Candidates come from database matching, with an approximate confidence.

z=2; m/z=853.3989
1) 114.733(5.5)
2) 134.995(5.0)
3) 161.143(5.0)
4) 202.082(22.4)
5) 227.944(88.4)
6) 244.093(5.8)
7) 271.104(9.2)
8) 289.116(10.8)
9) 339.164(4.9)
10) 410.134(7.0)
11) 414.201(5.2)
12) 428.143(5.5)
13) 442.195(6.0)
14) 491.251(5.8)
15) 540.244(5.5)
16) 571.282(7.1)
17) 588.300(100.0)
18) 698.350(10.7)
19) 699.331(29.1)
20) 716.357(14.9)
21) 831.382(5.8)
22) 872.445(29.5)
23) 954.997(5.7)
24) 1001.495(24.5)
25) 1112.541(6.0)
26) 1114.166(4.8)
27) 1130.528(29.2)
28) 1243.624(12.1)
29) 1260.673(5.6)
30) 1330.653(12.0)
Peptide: SNSSSLEEGVQPSEQK (prob. 0.99)
Mods: none | Formula: C68H112N20O31 | Precursor error: +1.8 ppm | Share of listed intensity explained: 68% | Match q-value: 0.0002 | Precursor neutral mass: 1704.783 Da
Explained peaks:
ion	m/z
b(2)	202.082
b(3)-H2O	271.104
b(3)	289.116
int EGVQ	414.201
int QPSE	442.195
y(4)	491.251
y(5)-NH3	571.282
y(5)	588.300
y(6)-H2O	698.350
y(6)-NH3	699.331
y(6)	716.357
y(8)	872.445
y(9)	1001.495
y(10)-H2O	1112.541
y(10)	1130.528
y(11)	1243.624
y(12)	1330.653

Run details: The study covers Mus musculus and Heterocephalus glaber. enzyme=trypsin. Instrument = Orbitrap Exploris 480; fragmentation = HCD.